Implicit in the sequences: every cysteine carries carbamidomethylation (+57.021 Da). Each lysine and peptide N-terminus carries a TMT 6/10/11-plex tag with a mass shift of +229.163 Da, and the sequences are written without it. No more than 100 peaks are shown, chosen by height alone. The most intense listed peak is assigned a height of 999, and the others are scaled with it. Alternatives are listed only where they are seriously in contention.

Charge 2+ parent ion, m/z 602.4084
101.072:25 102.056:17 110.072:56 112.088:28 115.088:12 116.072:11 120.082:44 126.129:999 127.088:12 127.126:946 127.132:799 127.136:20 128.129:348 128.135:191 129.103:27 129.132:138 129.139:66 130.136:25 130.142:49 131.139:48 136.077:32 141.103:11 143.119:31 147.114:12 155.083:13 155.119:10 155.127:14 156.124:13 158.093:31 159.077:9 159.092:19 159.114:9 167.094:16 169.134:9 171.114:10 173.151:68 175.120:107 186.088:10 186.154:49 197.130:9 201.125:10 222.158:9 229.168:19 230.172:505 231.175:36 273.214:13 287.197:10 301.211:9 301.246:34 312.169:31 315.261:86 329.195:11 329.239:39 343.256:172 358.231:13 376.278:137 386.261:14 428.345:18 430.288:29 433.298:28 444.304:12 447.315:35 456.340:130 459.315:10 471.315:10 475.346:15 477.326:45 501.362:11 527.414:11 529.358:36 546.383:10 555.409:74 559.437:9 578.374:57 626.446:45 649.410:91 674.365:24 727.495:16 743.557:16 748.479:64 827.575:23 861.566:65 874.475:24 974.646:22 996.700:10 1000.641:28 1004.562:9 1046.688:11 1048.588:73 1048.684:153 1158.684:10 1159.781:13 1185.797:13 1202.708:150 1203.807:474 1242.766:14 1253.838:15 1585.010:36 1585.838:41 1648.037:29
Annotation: [(376.278, "y1"), (477.326, "y2"), (578.374, "y3"), (649.410, "y4"), (748.479, "y5"), (861.566, "y6"), (343.256, "b1"), (456.340, "b2"), (555.409, "b3"), (626.446, "b4"), (727.495, "b5"), (459.315, "y2-H2O"), (315.261, "a1"), (428.345, "a2"), (527.414, "a3"), (1203.807, "precursor"), (230.172, "intact tag"), (126.129, "reporter ion"), (127.126, "reporter ion"), (127.132, "reporter ion"), (127.136, "reporter ion"), (128.129, "reporter ion"), (128.135, "reporter ion"), (129.132, "reporter ion"), (129.139, "reporter ion"), (130.136, "reporter ion"), (130.142, "reporter ion"), (131.139, "reporter ion"), (231.175, "intact tag 13C")]
Best hit: LLVATTK
Match probability: 99%
Modified residues: only the fixed ones
Chemical formula: C50[13C]8H104N10[15N]2O14
Precursor error: +1.5 ppm
Bond coverage: 6 of 6
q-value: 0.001
Protein: Glycosyl hydrolase (H16_B2250, Q0JYZ2)
Protein's organism: Cupriavidus necator
Measured neutral mass: 1202.802 Da

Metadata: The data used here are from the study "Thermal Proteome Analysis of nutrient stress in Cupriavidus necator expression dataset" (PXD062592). Species sampled: Cupriavidus necator H16. The sample: strain: H16; material: cells. The digesting enzyme was trypsin. The spectra were recorded on Q Exactive. Processing: isotope clusters collapsed and converted to charge 1; other peaks left as measured.